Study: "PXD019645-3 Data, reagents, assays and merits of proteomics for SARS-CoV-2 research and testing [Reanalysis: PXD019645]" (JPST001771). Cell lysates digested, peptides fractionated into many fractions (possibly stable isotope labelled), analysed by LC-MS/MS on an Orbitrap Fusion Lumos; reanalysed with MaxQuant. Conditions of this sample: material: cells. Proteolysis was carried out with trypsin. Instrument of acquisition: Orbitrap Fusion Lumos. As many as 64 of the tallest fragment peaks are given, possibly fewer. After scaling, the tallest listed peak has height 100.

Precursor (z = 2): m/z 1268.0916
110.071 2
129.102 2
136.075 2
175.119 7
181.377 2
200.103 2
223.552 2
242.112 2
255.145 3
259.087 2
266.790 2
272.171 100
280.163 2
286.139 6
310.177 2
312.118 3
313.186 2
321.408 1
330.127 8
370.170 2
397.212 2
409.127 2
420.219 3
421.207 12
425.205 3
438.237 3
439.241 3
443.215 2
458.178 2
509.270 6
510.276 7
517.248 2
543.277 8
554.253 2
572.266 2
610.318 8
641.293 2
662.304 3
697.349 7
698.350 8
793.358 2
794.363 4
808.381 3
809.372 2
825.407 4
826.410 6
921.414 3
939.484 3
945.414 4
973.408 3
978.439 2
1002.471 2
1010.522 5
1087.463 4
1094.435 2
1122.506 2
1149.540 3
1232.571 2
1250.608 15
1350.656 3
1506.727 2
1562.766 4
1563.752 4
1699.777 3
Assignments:
175.12  y_1 +R
272.17  y_2 +P
793.36  y_6
921.41  y_7 +Q
1149.54  y_9 +VE
1562.77  y_14
286.14  b_3 +IGD
973.41  b_8
1087.46  b_10 +GG
255.15  y_2-NH3
370.17  y_3-NH3
1002.47  b_18-NH3 2+
110.07  imm. H
136.08  imm. Y
Candidate: IGDYVQC(+57.02)HGGVSLVEQMFQDPR (good, 90%)
Modifications: carbamidomethylation on C7; Elemental formula: C109H167N31O35S2; Monoisotopic mass: 2534.1682 Da; Precursor error: +0.2 ppm; Cleavages seen: 8 of 21; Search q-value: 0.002